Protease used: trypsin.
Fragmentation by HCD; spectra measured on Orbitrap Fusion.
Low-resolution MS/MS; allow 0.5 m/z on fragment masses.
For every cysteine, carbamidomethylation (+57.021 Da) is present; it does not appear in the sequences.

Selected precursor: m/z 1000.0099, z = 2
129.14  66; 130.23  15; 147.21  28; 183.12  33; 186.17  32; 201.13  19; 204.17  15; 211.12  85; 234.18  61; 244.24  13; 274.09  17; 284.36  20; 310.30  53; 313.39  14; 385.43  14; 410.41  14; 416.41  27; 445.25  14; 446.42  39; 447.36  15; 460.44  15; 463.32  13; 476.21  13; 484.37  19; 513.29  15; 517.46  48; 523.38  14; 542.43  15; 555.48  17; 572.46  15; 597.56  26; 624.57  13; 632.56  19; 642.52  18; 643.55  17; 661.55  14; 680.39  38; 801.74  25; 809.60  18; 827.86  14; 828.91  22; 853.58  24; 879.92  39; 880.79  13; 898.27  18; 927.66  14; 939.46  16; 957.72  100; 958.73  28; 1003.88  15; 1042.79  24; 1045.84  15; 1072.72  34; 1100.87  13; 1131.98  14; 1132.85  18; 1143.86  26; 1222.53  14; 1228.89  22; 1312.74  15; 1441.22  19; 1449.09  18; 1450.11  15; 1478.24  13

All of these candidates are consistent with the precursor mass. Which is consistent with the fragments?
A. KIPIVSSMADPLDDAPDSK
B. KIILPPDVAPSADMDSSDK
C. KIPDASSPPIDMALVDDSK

Pick A, KIPIVSSMADPLDDAPDSK. The number of matched b and y ions is 12 for A, 4 for B and 3 for C.

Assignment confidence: 99%
Ions assigned: 129.14 y1-H2O, 147.21 y1, 234.18 y2, 446.42 y4, 447.36 y4 iso1, 517.46 y5, 572.46 y11++, 632.56 y6, 927.66 b9, 957.72 y9, 958.73 y9 iso1, 1042.79 b10, 1072.72 y10, 1143.86 y11